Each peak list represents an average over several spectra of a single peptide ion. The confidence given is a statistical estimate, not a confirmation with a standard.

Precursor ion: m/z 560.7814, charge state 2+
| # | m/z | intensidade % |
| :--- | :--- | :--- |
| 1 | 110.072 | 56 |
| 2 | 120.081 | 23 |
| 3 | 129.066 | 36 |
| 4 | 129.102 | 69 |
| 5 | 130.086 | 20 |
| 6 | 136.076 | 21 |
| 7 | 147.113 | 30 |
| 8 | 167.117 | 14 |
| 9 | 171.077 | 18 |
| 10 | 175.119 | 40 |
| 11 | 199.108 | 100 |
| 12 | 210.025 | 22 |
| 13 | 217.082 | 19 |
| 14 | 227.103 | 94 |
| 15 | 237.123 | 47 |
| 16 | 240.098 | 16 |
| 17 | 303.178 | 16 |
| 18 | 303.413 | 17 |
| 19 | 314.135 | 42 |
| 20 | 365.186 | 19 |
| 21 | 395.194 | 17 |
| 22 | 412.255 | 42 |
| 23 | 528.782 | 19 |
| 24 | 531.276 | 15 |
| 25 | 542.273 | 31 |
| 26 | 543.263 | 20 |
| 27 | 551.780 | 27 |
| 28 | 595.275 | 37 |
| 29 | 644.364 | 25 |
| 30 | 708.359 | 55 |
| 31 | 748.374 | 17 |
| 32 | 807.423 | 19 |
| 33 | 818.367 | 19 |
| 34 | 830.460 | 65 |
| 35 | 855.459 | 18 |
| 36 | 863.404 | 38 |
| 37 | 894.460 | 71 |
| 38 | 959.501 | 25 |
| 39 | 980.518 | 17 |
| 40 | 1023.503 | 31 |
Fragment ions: 147.113 [y1 +K] | 365.186 [y3 +M(ox)A] | 595.275 [y5 +TE] | 708.359 [y6 +L] | 807.423 [y7 +V] | 894.460 [y8 +S] | 1023.503 [y9 +E] | 227.103 [b2 +PE] | 314.135 [b3 +S] | 129.102 [y1-H2O] | 130.086 [y1-NH3] | 531.276 [y5-CH4SO] | 644.364 [y6-CH4SO] | 830.460 [y8-CH4SO] | 959.501 [y9-CH4SO] | 395.194 [b4-H2O] | 199.108 [a2] | 528.782 [p-CH4SO²⁺] | 551.780 [p-H2O²⁺] | 217.082 [int ES]
Leading candidate: PESVLTEM(ox)AK
Probability correct: 99%
Also possible: none in contention
Modifications: oxidation on M8; Chemical formula: C47H81N11O18S; Protein match: Oxidoreductase UcpA (ucpA, P37440); Position in protein: 205-214; Protein's organism: Escherichia coli; Order not shown by the fragments: T6-E7, M8-A9

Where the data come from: Sample from Escherichia coli. Fragmentation was done with HCD.